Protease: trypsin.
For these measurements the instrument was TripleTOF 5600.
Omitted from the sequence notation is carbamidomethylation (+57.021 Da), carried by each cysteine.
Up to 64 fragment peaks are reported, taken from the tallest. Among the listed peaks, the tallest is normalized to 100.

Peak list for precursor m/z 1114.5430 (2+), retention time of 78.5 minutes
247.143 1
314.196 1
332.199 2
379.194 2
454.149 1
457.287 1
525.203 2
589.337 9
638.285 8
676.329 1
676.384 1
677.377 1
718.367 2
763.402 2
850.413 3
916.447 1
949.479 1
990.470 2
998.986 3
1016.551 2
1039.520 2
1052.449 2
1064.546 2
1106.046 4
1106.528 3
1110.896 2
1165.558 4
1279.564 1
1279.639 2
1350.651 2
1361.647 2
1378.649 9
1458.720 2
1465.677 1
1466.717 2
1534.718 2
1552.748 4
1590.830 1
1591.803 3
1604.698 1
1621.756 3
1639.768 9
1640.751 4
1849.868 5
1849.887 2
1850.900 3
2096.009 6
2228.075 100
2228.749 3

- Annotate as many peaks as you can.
  379.19 → y(3) +FVN
589.34 → y(5) +PI
763.40 → y(7) +SS
1590.83 → y(15)
525.20 → b(5)
638.29 → b(6) +L
1052.45 → b(10)
1165.56 → b(11) +I
1378.65 → b(13) +NV
1465.68 → b(14) +S
1552.75 → b(15) +S
1639.77 → b(16) +S
1849.89 → b(18) +PI
998.99 → b(19)^2+ +F
2096.01 → b(20) +V
1361.65 → b(13)-NH3
1534.72 → b(15)-H2O
1621.76 → b(16)-H2O
916.45 → b(18)-H2O^2+
990.47 → b(19)-NH3^2+
1039.52 → b(20)-H2O^2+
1106.05 → parent-NH3^2+
2228.08 → parent
1850.90 → b(18) isotope

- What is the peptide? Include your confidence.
  1. NSDHALPTTDINVSSSPIFVN, 99%

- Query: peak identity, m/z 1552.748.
  m/z 1552.748: b(15), the first 15 residues (NSDHALPTTDINVSS), charge 1+.

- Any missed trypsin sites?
  There are none.

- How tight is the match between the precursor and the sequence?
  Computed m/z 1114.5451, giving -1.9 ppm error.

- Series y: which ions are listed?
  y3, y5, y7 and y15.